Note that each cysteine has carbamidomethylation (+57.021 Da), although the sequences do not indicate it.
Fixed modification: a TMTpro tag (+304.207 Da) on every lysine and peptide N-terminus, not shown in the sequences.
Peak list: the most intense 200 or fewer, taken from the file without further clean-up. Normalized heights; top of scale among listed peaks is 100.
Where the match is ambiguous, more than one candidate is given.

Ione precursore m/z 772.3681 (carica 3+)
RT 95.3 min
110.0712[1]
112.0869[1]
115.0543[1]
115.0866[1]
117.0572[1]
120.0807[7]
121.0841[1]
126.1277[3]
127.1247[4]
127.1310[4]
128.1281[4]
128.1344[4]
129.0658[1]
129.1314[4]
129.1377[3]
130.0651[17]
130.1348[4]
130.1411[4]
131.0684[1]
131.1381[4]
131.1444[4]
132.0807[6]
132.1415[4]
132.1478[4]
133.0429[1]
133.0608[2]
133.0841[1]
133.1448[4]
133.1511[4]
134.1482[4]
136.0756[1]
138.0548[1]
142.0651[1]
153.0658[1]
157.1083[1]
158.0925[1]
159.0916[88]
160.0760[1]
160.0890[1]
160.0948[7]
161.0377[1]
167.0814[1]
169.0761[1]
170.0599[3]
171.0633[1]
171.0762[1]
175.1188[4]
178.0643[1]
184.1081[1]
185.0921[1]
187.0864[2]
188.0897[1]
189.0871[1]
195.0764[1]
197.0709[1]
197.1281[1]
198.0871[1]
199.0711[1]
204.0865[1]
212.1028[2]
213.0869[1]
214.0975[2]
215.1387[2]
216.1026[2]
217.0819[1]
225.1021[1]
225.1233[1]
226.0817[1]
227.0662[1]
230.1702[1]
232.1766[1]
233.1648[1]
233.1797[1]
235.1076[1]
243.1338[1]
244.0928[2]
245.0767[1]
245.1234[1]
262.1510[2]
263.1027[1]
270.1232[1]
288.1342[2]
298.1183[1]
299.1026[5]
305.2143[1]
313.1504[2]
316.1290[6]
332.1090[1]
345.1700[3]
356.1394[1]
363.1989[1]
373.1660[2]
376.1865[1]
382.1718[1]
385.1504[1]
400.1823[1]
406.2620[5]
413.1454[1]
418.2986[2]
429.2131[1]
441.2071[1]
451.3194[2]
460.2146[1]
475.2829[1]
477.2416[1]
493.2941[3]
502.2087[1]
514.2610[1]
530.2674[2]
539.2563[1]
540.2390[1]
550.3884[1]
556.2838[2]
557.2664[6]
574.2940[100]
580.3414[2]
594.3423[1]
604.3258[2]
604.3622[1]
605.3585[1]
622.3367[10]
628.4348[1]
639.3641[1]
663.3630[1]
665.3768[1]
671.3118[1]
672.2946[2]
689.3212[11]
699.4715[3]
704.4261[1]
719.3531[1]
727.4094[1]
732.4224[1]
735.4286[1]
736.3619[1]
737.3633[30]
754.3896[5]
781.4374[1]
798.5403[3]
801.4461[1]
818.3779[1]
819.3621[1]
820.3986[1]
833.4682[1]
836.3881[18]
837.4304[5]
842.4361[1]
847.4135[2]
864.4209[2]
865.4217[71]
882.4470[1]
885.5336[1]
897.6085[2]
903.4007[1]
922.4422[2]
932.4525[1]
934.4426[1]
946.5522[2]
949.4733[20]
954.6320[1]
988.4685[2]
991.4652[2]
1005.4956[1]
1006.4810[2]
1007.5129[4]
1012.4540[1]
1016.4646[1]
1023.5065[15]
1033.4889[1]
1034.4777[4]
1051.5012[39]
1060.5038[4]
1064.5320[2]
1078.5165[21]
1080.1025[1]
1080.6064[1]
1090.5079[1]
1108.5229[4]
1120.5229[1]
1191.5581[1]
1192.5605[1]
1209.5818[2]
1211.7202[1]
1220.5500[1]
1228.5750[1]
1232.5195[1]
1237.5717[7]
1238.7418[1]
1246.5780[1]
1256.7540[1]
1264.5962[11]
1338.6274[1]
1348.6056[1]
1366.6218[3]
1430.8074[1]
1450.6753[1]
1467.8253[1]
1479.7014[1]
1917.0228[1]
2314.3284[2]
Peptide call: TSEDQWWELFDPNTSR
P(correct): 99%
Modifications: only the fixed ones; Formula: C97[13C]7H148N24[15N]2O34; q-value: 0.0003
Ion assignments:
- 112.0869: imm(R-NH3)
- 120.0807: imm(F)
- 121.0841: imm(F) isotope
- 126.1277: tag reporter
- 127.1247: tag reporter
- 127.1310: tag reporter
- 128.1281: tag reporter
- 128.1344: tag reporter
- 129.1314: tag reporter
- 129.1377: tag reporter
- 130.1348: tag reporter
- 130.1411: tag reporter
- 131.1381: tag reporter
- 131.1444: tag reporter
- 132.1415: tag reporter
- 132.1478: tag reporter
- 133.1448: tag reporter
- 133.1511: tag reporter
- 134.1482: tag reporter
- 157.1083: y1-H2O+
- 158.0925: y1-NH3+
- 159.0916: imm(W)
- 160.0948: imm(W) isotope
- 171.0762: int TS-H2O
- 175.1188: y1+
- 184.1081: int PN-CO
- 185.0921: int DP-CO
- 189.0871: int TS
- 199.0711: int SE-H2O
- 212.1028: int PN
- 213.0869: int DP
- 215.1387: int EL-CO
- 217.0819: int SE
- 225.1233: int EL-H2O
- 227.0662: int ED-H2O
- 235.1076: int FD-CO
- 243.1338: int EL
- 244.0928: int DQ
- 245.0767: int ED
- 245.1234: y2-NH3+
- 262.1510: y2+
- 263.1027: int FD
- 288.1342: int WE-CO
- 298.1183: int WE-H2O
- 305.2143: cleaved tag
- 313.1504: int PNT
- 316.1290: int WE
- 332.1090: int SED
- 345.1700: int WW-CO
- 363.1989: y3+
- 373.1660: int WW
- 376.1865: int LFD
- 400.1823: int PNTS
- 406.2620: b1+
- 429.2131: int WEL
- 460.2146: y4-NH3+
- 475.2829: b2-H2O+
- 477.2416: y4+
- 493.2941: b2+
- 502.2087: int WWE
- 556.2838: y5-H2O+
- 557.2664: y5-NH3+
- 574.2940: y5+
- 594.3423: a3+
- 604.3258: b3-H2O+
- 622.3367: b3+
- 671.3118: y6-H2O+
- 672.2946: y6-NH3+
- 689.3212: y6+
- 719.3531: b4-H2O+
- 737.3633: b4+
- 818.3779: y7-H2O+
- 819.3621: y7-NH3+
- 836.3881: y7+
- 837.4304: a5+
- 847.4135: b5-H2O+
- 865.4217: b5+
- 932.4525: y8-NH3+
- 949.4733: y8+
- 1023.5065: a6+
- 1033.4889: b6-H2O+
- 1034.4777: b6-NH3+
- 1051.5012: b6+
- 1060.5038: y9-H2O+
- 1078.5165: y9+
- 1209.5818: a7+
- 1220.5500: b7-NH3+
- 1237.5717: b7+
- 1246.5780: y10-H2O+
- 1264.5962: y10+
- 1338.6274: a8+
- 1348.6056: b8-H2O+
- 1366.6218: b8+
- 1450.6753: y11+
- 1479.7014: b9+

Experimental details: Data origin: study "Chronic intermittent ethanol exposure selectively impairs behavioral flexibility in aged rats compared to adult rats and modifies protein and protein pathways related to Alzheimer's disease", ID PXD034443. Organism(s): Rattus norvegicus. Recorded for this sample: material: hippocampus; time: young adult (8 weeks old at start); tmt mix: ethanol gavage and water gavage rats; fraction: 20. Protein cleavage by trypsin. Spectra were acquired on Q Exactive HF.